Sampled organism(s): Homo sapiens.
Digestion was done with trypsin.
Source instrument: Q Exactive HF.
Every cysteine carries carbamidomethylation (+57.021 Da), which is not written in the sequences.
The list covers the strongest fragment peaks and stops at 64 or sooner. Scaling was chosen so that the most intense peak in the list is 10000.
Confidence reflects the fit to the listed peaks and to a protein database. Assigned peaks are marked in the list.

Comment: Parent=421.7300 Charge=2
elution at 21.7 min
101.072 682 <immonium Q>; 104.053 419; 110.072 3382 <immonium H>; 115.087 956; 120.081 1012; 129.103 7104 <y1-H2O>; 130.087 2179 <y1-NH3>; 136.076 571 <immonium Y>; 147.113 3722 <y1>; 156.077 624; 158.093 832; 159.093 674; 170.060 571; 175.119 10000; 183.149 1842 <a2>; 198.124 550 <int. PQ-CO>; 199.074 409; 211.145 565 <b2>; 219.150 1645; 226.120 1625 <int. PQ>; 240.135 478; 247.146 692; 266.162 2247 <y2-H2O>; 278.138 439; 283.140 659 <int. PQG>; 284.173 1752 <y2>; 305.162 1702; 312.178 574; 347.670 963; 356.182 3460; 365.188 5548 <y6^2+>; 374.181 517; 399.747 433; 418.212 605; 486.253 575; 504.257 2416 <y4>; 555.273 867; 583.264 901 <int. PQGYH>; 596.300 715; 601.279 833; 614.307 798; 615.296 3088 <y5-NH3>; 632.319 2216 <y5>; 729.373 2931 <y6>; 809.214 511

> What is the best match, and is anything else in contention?
1. LPQGYHK | 95%